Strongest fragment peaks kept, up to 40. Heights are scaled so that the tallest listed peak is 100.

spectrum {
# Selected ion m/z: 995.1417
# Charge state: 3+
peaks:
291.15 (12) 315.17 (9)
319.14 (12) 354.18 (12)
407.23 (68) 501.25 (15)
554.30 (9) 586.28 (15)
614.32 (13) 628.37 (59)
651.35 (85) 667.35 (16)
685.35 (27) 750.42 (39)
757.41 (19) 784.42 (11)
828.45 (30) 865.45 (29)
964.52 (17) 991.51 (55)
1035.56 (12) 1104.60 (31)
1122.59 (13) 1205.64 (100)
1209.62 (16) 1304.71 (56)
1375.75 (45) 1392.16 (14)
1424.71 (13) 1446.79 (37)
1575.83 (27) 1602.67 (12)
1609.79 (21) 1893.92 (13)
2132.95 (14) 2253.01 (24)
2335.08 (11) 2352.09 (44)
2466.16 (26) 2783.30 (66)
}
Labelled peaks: 315.17: b4, 319.14: internal GGGF, 354.18: b5-H2O, 407.23: y3, 501.25: b6-H2O, 554.30: y4, 651.35: y5, 750.42: y6, 865.45: y7, 964.52: y8, 1035.56: y9, 1122.59: y10, 1209.62: y11, 1392.16: y26 2+, 1424.71: y13, 1609.79: y15, 1893.92: y17, 2253.01: y20, 2352.09: y21, 2783.30: y26
Top hit: SIGGGFIVDEDHFGQTNSSAVDVPFPYK (99%)
Calculated monoisotopic mass: 2982.4036 Da
Precursor mass error: -0.1 ppm
Backbone bonds with an ion: 16 of 27
From protein: L-serine dehydratase (HWQ14_09705, A0A7H8UET5)
Observed mass: 2982.403 Da
Cleavage: one end was not made by the enzyme

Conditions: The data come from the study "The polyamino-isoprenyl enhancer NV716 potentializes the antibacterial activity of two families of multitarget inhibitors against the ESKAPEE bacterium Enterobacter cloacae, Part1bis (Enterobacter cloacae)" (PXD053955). Organism of origin: Enterobacter cloacae. Proteolysis: trypsin. The instrument was Q Exactive Plus. Multiply charged fragments may be listed at their singly charged m/z, since the data were charge-deconvoluted.